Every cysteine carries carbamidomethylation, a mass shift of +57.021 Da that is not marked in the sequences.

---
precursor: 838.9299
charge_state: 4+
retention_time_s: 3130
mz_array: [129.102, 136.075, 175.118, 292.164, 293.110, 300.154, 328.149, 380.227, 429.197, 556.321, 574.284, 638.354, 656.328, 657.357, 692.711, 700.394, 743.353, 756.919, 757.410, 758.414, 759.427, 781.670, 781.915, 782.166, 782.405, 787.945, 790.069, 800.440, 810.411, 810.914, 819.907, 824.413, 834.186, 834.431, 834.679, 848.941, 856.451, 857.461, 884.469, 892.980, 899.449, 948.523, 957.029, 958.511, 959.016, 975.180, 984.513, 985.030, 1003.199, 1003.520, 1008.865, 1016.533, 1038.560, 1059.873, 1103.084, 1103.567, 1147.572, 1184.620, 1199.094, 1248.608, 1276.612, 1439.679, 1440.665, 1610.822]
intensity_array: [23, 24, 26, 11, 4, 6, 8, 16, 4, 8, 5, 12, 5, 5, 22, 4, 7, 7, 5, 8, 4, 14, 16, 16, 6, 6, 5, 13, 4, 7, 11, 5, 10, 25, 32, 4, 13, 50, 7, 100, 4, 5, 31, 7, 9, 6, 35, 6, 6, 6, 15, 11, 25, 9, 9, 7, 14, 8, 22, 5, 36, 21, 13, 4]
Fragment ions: 175.118: y1, 380.227: y6 2+, 292.164: y7 3+, 756.919: y13 2+, 800.440: y14 2+, 892.980: y16 2+, 957.029: y17 2+, 638.354: y17 3+, 1038.560: y18 2+, 692.711: y18 3+, 1103.084: y19 2+, 1184.620: y20 2+, 790.069: y20 3+, 975.180: y25 3+, 1008.865: y26 3+, 781.670: y27 4+, 1440.665: b12, 856.451: y7-H2O, 848.941: y15-NH3 2+, 884.469: y16-NH3 2+, 948.523: y17-NH3 2+, 1610.822: y28-H2O 2+, 834.431: precursor-H2O 4+, 834.679: precursor-NH3 4+, 293.110: int(YE), 136.075: imm. Y, 781.915: y27 4+ 13C, 782.166: y27 4+ 13C2
Putative IDs:
#1 [+43.0058]-ADVTARSLQYEYKANSNLVLQADRSLIDR (high)
Monoisotopic mass: 3351.7171 Da | Precursor error: -7.9 ppm | Intensity explained: 55% | Cleavages seen: 13 of 28 | Measured neutral mass: 3351.690 Da | Order not shown by the fragments: A1-D2, A5-Q9, A14-N15, N17-A22, R24-D28

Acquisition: Sample: Homo sapiens. Digestion enzyme: trypsin. Fragmented using HCD.